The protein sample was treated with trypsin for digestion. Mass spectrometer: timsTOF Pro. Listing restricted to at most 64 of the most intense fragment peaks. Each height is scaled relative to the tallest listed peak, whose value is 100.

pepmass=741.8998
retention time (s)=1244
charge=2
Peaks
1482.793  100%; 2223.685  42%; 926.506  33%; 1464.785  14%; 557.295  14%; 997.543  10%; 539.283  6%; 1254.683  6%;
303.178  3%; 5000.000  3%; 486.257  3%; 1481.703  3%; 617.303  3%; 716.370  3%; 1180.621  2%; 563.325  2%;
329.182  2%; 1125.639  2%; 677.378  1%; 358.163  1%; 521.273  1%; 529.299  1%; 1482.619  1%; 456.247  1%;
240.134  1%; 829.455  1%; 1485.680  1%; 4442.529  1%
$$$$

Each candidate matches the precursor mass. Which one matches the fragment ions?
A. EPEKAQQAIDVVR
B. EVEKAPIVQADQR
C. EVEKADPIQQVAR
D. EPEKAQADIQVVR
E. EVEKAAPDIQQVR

B (EVEKAPIVQADQR). b and y ions matched in the spectrum: 1 for A, 14 for B, 9 for C, 1 for D and 9 for E.

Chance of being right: 99%
Peak identities: y2 = 303.178, internal-EKA = 329.182, b3 = 358.163, b4 = 486.257, a5 = 529.299, b5-H2O = 539.283, b5 = 557.295, y10++ = 563.325, y5 = 617.303, y12++ = 677.378, y6 = 716.370, y7 = 829.455, y8 = 926.506, y9 = 997.543, y10 = 1125.639, b11 = 1180.621, y11 = 1254.683, parent = 1482.793